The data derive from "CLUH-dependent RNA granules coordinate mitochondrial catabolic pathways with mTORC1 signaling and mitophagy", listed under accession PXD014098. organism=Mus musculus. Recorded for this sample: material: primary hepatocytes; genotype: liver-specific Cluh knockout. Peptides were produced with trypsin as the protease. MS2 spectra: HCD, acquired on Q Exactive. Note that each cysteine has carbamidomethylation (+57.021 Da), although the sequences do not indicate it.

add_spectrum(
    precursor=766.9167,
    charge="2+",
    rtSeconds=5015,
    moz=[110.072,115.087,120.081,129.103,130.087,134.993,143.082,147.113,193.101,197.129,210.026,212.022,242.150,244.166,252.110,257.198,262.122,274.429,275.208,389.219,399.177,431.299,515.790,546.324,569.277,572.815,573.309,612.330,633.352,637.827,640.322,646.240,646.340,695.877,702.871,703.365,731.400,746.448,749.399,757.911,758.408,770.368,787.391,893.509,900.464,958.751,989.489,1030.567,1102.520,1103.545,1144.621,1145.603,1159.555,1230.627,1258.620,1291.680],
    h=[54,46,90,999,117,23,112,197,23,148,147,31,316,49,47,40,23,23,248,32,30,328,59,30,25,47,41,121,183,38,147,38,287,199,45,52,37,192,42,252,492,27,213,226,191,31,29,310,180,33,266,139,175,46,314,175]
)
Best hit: AAVFNHFISDGVKK
Conf.: high
Lower-ranked matches: none found
Mods: none
Monoisotopic mass: 1531.8147 Da
Error: +2.7 ppm
Backbone bonds with an ion: 13 of 13
Organism: Mus musculus
Fragment assignments: 147.113 [y1], 275.208 [y2], 431.299 [y4], 546.324 [y5], 633.352 [y6], 746.448 [y7], 893.509 [y8], 1030.567 [y9], 515.790 [y9(2+)], 1144.621 [y10], 572.815 [y10(2+)], 1291.680 [y11], 646.340 [y11(2+)], 695.877 [y12(2+)], 731.400 [y13(2+)], 143.082 [b2], 242.150 [b3], 389.219 [b4], 640.322 [b6], 787.391 [b7], 900.464 [b8], 1102.520 [b10], 1159.555 [b11], 1258.620 [b12], 129.103 [y1-H2O], 130.087 [y1-NH3], 257.198 [y2-H2O], 637.827 [y11-NH3(2+)], 770.368 [b7-NH3], 115.087 [a2], 612.330 [a6], 1230.627 [a12], 757.911 [p-H2O(2+)], 758.408 [p-NH3(2+)], 252.110 [internal NH], 399.177 [internal FNH], 110.072 [imm H], 120.081 [imm F]